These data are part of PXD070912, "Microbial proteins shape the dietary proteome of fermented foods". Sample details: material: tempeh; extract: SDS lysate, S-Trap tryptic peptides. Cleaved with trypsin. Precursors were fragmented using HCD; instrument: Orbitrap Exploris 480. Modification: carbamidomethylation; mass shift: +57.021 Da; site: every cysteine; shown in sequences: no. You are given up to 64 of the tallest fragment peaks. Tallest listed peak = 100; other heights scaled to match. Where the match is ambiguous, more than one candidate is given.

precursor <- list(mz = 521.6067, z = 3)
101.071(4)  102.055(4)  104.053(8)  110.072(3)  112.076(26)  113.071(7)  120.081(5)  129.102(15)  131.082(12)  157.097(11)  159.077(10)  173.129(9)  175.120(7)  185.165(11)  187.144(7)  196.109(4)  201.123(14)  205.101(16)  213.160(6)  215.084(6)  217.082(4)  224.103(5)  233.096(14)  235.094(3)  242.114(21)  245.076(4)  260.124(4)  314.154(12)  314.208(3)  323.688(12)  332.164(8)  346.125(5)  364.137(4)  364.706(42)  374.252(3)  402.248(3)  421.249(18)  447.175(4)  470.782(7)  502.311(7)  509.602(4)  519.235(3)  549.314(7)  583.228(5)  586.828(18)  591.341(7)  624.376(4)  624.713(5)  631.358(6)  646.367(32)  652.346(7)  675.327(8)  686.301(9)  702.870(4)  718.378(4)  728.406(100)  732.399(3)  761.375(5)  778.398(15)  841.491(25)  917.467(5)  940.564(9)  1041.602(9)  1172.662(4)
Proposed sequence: GTTMMTVLPEQAKR (0.99)
Mods: none; Formula: C65H115N19O21S2; Theoretical neutral mass: 1561.7956 Da; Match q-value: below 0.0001; Order not fixed by the main ion series: G1-T2, A12-K13
Annotation: 728.406: y6; 364.706: y6²⁺; 841.491: y7; 242.114: b3-H2O; 586.828: y10²⁺; 421.249: y7²⁺; 205.101: internal-TM-CO; 201.123: internal-TV; 233.096: internal-TM; 314.154: internal-MTV-H2O; 131.082: a2; 185.165: internal-VL-CO; 159.077: b2; 1041.602: y9; 173.129: internal-TV-CO; 940.564: y8; 332.164: internal-MTV; 104.053: imm. M; 652.346: y11²⁺; 175.120: y1; 502.311: y4; 470.782: y8²⁺; 631.358: y5; 213.160: internal-VL; 215.084: internal-TM-H2O; 346.125: internal-TMM-H2O; 260.124: b3; 102.055: imm. E; 702.870: y12²⁺; 364.137: internal-TMM; 101.071: imm. Q; 314.208: internal-TVL; 374.252: y3